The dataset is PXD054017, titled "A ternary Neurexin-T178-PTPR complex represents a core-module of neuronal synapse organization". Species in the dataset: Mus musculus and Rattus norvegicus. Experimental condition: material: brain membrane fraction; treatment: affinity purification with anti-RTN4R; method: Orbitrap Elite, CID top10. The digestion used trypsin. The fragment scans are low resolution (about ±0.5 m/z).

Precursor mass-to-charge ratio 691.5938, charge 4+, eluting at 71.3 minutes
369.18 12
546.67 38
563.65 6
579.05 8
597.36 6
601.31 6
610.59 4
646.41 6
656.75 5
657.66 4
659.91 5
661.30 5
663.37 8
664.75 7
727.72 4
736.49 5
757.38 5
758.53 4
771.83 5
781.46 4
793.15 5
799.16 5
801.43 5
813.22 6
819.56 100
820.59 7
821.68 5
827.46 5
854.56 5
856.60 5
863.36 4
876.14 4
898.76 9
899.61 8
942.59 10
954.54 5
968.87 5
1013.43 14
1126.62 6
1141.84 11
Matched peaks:
- y3+, 369.18
- y14+++, 546.67
- y5+, 597.36
- y6+, 757.38
- y14++, 819.56
- b7+, 827.46
- y15++, 876.14
- b16++, 954.54
- b8+, 1013.43
- b9+, 1126.62
- b19++, 1141.84
Proposed peptide: NSSYFVEWIPNNVK[Carbamidomethyl]TAVC[Carbamidomethyl]DIPPR [0.65]
Observed mass: 2762.346 Da